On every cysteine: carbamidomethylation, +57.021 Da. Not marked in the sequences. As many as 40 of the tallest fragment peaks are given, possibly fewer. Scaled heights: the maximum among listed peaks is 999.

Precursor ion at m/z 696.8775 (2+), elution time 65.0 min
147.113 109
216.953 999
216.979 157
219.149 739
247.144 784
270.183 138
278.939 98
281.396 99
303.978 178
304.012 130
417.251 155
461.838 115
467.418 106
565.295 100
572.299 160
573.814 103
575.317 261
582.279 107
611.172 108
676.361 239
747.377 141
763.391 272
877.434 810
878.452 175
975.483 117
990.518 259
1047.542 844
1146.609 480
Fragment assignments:
a2 219.149
b2 247.144
int VGL 270.183
y3 417.251
y11-NH3 2+ 565.295
y11 2+ 573.814
y5 575.317
y6 676.361
y7 763.391
y8 877.434
y9 990.518
y10 1047.542
y11 1146.609
Call: VFVGLNSTGTELR, probability 99%
PTMs: none | Molecular formula: C61H101N17O20 | Calculated mass: 1391.7409 Da | Bond coverage: 8 of 12 | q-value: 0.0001 | Organism: Danio rerio | Precursor neutral mass: 1391.740 Da | Residues whose order the peaks leave open: V1-F2, G9-T10, E11-R13

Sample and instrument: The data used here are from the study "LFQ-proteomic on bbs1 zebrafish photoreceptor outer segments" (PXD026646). Derived from Danio rerio. Outer segments isolated from dissected retinae, sucrose gradient enrichment, iST kit digestion (trypsin), iRT spike-in; nanoLC C18 (M-Class) on Q Exactive HF-X, DDA top20 HCD, label-free quantification. Sample conditions: material: photoreceptor outer segments (retina); genotype: bbs1 knockout; time: adult, 5 months; extract: sucrose gradient enriched outer segments. Enzymatic digestion was performed using trypsin. Precursor fragmentation: HCD.